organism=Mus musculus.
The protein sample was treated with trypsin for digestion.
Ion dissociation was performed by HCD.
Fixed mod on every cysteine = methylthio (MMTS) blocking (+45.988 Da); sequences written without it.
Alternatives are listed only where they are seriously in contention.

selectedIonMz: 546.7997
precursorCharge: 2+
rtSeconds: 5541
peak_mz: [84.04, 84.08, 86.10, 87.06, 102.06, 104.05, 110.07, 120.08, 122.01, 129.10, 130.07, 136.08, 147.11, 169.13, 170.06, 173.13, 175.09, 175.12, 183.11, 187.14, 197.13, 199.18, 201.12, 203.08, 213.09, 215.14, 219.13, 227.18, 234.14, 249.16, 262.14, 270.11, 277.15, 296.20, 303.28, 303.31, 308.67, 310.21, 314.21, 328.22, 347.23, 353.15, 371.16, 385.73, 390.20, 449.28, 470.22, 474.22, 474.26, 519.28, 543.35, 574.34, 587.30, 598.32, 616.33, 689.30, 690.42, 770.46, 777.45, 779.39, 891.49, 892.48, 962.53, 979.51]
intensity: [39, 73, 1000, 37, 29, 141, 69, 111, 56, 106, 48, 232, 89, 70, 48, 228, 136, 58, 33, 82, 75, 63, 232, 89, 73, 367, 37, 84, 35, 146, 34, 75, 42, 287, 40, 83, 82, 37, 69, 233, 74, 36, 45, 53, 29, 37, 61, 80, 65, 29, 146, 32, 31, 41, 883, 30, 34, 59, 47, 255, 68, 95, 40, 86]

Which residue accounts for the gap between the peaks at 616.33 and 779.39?
It works out to 163.06, which fits tyrosine (Y) (residue mass 163.06).

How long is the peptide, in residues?
It has 10 residues.

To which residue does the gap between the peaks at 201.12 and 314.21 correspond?
The interval measures 113.09 and matches leucine or isoleucine (L/I), residue mass 113.08.

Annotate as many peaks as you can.
147.11 (y1 +K), 347.23 (y3 +TV), 519.28 (y5 +GD), 616.33 (y6 +P), 308.67 (y6^2+), 779.39 (y7 +Y), 390.20 (y7^2+), 892.48 (y8 +L), 979.51 (y9 +S), 201.12 (b2 +LS), 314.21 (b3 +L), 129.10 (y1-H2O), 598.32 (y6-H2O), 183.11 (b2-H2O), 296.20 (b3-H2O), 173.13 (a2), 249.16 (LY-CO internal), 270.11 (PGD internal), 277.15 (LY internal), 371.16 (PGDT internal), 470.22 (PGDTV internal), 84.08 (immonium K-NH3), 86.10 (immonium L/I), 136.08 (immonium Y)

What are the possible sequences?
LSLYPGDTVK - 0.99

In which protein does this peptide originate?
Tyrosine-protein phosphatase non-receptor type 13 (Ptpn13, Q64512), residues 492 to 501.

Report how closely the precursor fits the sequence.
With a calculated m/z of 546.8004, the error comes to -1.3 ppm.